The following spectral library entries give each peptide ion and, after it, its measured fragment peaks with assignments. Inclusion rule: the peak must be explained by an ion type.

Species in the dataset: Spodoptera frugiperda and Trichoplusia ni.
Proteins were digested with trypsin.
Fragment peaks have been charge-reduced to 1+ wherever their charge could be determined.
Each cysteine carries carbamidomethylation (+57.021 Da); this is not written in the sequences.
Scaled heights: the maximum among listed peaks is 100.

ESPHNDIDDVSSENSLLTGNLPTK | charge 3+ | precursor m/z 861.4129
110.072 12 Imm-H
129.102 17 y1-H2O+
130.087 9 y1-NH3+
147.113 22 y1+
171.113 8 internal PT-CO
199.071 9 b2-H2O+
199.108 10 internal PT
201.124 10 internal SL
202.082 12 internal NS
215.139 9 internal LT
217.082 13 b2+
226.082 7 internal EN-H2O
244.093 7 internal EN
248.161 14 y2+
273.119 9 internal TGN
327.202 9 y3-H2O+
345.212 100 y3+
386.204 9 internal LTGN
418.155 7 internal SSEN
458.298 15 y4+
629.364 30 y6+
662.246 10 b6-H2O+
730.410 56 y7+
775.334 12 b7-H2O+
793.346 9 b7+
843.496 37 y8+
890.365 8 b8-H2O+
956.581 15 y9+
1005.390 19 b9-H2O+
1023.401 36 b9+
1043.613 14 y10+
1104.453 14 b10-H2O+
1122.464 20 b10+
1157.658 10 y11+
1191.499 14 b11-H2O+
1209.505 8 b11+
Probability: 99%

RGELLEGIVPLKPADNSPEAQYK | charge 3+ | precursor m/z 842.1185
129.102 100 y1-H2O+
130.086 12 y1-NH3+
136.076 12 Imm-Y
147.113 21 y1+
310.176 15 y2+
339.239 25 internal PLK
509.274 8 y4+
698.387 8 b6+
735.367 19 y6+
755.406 30 b7+
840.497 15 a8+
868.490 41 b8+
936.435 14 y8+
939.562 46 a9+
967.557 76 b9+
1051.469 9 y9+
1122.500 7 y10+
1177.696 25 b11+
1219.559 89 y11+
1305.795 23 b12+
1347.658 19 y12+
1557.791 10 y14+
Probability: 99%